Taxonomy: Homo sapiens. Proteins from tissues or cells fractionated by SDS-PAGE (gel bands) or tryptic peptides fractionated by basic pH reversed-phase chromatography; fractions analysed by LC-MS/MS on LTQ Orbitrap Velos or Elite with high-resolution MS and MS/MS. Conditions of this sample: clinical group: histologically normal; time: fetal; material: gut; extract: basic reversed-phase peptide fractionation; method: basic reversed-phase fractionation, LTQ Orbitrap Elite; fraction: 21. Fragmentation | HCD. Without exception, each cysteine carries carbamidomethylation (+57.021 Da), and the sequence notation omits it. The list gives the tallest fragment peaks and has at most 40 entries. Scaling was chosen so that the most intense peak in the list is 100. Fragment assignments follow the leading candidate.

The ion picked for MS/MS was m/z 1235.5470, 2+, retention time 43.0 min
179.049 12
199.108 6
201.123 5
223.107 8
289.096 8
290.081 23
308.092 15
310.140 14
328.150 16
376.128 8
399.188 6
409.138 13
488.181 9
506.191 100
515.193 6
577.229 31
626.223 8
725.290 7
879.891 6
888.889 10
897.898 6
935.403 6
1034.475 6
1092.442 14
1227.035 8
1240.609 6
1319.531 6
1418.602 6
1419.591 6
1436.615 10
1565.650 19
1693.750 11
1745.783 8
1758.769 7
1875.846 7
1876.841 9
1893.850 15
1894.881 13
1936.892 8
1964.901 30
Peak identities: 179.049 [y1], 199.108 [internal PT], 201.123 [internal VT], 223.107 [a2], 289.096 [internal CQ], 290.081 [y2-H2O], 308.092 [y2], 310.140 [a3], 328.150 [internal PTE], 376.128 [internal SCQ], 399.188 [internal APTE], 409.138 [y3], 488.181 [y4-H2O], 506.191 [y4], 577.229 [y5], 626.223 [b5], 725.290 [b6], 888.889 [b16-H2O^2], 897.898 [b16^2], 1034.475 [y9], 1092.442 [b9], 1227.035 [precursor-NH3^2], 1319.531 [b12-H2O], 1418.602 [b13-H2O], 1419.591 [b13-NH3], 1436.615 [b13], 1565.650 [b14], 1693.750 [b15], 1745.783 [y16], 1875.846 [b17-H2O], 1876.841 [b17-NH3], 1893.850 [b17], 1964.901 [b18]
Proposed peptide: SYSCQVTHEGSTVEKTVAPTEC [very strong, 99%]
Modifications: only the fixed ones | Share of listed intensity explained: 90% | Cleavages seen: 12 of 21 | Precursor neutral mass: 2469.079 Da